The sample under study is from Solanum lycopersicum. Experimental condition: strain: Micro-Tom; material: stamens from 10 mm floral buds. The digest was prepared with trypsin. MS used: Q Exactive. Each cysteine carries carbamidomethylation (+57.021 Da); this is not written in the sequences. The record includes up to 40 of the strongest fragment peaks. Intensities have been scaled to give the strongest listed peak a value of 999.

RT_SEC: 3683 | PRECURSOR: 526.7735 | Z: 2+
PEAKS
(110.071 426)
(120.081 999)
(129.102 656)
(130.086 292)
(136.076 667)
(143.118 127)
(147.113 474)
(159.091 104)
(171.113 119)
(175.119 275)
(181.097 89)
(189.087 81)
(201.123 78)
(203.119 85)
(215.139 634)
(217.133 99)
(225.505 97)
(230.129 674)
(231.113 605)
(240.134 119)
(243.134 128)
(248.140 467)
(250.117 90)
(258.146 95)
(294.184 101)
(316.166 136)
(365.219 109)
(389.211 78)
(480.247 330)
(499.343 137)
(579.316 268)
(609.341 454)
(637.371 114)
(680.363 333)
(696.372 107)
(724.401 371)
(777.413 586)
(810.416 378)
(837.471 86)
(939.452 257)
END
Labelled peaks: 147.113 = y1+, 294.184 = y2+, 365.219 = y3+, 609.341 = y5+, 696.372 = y6+, 810.416 = y7+, 939.452 = y8+, 243.134 = b2+, 129.102 = y1-H2O+, 130.086 = y1-NH3+, 215.139 = a2+, 316.166 = internal PFA, 120.081 = F immonium
Suggested sequence: IENSPFAFK (firm, 99%)
Modifications: none; Elemental formula: C50H73N11O14; Backbone bonds with an ion: 7 of 8; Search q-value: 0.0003; Organism: Solanum lycopersicum